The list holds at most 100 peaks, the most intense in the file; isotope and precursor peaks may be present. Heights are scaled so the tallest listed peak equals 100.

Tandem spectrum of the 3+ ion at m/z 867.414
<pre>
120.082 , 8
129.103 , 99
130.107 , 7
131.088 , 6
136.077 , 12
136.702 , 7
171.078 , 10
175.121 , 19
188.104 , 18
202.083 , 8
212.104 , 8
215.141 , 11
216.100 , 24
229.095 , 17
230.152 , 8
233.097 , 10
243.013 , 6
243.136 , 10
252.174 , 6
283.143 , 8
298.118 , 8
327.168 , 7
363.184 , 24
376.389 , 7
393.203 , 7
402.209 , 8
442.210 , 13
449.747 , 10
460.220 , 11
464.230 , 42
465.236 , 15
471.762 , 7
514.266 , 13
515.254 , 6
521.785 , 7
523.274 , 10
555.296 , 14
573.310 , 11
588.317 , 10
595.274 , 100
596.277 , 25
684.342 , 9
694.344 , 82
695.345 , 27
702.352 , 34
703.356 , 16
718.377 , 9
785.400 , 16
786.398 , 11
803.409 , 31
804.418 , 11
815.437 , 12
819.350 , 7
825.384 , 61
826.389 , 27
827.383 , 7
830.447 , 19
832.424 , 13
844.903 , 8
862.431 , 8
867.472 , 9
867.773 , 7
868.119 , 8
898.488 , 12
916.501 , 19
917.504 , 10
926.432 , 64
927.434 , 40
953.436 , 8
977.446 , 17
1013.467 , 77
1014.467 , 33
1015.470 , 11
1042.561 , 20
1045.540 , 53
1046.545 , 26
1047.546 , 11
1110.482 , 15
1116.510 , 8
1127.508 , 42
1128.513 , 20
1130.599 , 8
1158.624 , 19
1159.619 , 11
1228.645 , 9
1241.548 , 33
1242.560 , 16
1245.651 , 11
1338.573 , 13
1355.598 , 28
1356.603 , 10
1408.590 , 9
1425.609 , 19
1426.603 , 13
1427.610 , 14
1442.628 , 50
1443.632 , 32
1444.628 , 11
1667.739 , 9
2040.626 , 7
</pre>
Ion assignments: Imm-F = 120.08; y1 = 175.12; a2 = 188.10; int SN = 202.08; int PGG = 212.10; int TI = 215.14; b2 = 216.10; int NN = 229.10; int TK = 230.15; int TM = 233.10; int IE = 243.14; b3-NH3 = 327.17; y3 = 363.18; b8-H2O++ = 393.20; b8++ = 402.21; b9-H2O++ = 449.75; int PGGFT = 460.22; y4 = 464.23; y4 iso1 = 465.24; b10-H2O++ = 514.27; b10++ = 523.27; b6 = 555.30; int PGGFTI = 573.31; y5 = 595.27; y5 iso1 = 596.28; y6 = 694.34; y6 iso1 = 695.35; b8-H2O = 785.40; b8-H2O iso1 = 786.40; b8 = 803.41; b8 iso1 = 804.42; y7 = 825.38; y7 iso1 = 826.39; b9-H2O = 898.49; b9 = 916.50; b9 iso1 = 917.50; y8 = 926.43; y8 iso1 = 927.43; y9 = 1013.47; y9 iso1 = 1014.47; y9 iso2 = 1015.47; b10 = 1045.54; b10 iso1 = 1046.55; b10 iso2 = 1047.55; y10-NH3 = 1110.48; y10 = 1127.51; y10 iso1 = 1128.51; b11 = 1158.62; b11 iso1 = 1159.62; y11 = 1241.55; y11 iso1 = 1242.56; b12 = 1245.65; y12-NH3 = 1338.57; y12 = 1355.60; y12 iso1 = 1356.60; y13-NH3 = 1425.61; y13-NH3 iso1 = 1426.60; y13-NH3 iso2 = 1427.61; y13 = 1442.63; y13 iso1 = 1443.63; y13 iso2 = 1444.63; y15-NH3 = 1667.74
First choice: NTKPGGFTIEISNNNSTMVMTGMR (very strong, 99%)
Elemental formula: C107H178N32O37S3
Monoisotopic mass: 2599.2193 Da
Intensity explained: 75%
Cleavages seen: 17 of 23
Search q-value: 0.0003
Neutral mass: 2599.220 Da
Termini: one end was not made by the enzyme
Residues the ladder does not order: N1-T2, K3-G6, F7-T8, G22-M23

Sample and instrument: The enzyme used for digestion was trypsin. Measured on Orbitrap Exploris 480 (HCD).